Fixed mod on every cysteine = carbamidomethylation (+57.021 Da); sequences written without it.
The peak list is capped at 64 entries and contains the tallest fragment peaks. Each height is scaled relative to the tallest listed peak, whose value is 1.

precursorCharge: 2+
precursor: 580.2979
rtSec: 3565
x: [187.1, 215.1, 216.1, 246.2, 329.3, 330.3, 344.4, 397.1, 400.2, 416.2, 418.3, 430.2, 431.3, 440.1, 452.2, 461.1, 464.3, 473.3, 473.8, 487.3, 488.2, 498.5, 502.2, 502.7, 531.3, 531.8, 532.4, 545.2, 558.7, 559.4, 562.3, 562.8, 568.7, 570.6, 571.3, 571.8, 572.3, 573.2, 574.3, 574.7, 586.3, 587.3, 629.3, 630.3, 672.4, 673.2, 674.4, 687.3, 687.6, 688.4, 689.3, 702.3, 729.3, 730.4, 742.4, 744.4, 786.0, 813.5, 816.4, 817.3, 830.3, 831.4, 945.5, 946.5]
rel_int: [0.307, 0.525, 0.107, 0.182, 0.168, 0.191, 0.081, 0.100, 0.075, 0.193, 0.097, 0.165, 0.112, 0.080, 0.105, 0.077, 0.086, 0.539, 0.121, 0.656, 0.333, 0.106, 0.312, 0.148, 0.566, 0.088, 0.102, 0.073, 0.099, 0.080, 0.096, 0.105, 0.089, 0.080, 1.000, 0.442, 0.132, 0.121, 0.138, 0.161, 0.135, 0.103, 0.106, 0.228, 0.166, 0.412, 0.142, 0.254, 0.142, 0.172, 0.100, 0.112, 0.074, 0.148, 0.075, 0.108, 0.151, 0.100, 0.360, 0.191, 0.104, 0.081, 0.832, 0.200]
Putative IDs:
  TLEEGVDGLAR 99%
Elemental formula: C48H82N14O19; Matched intensity: 45%; Backbone bonds with an ion: 7 of 10; Protein: t-SNARE coiled-coil homology domain-containing protein (AB1Y20_022419, A0AB34JIR3); Location: 39-49; Organism: Prymnesium parvum; Precursor neutral mass: 1158.581 Da; Order not shown by the fragments: T1-L2, G8-L9, A10-R11
Assignments:
ion	m/z
y2	246.2
y4	416.2
y5	531.3
y6	630.3
y7	687.3
y7(2+)	344.4
y8	816.4
y9	945.5
b2	215.1
b6	629.3
b7	744.4
a2	187.1
b4 or y9(2+)	473.3
p-H2O(2+)	571.3
y8 13C	817.3
y9 13C	946.5

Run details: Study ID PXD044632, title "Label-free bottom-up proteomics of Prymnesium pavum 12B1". Sample source (organism): Prymnesium parvum. Conditions of this sample: strain: 12B1; material: lyophilized cell pellet; extract: tryptic peptides (urea/SDS lysate). Protein cleavage by trypsin. These are CID spectra acquired on Orbitrap Fusion. Expect fragment mass errors of up to 0.5 m/z.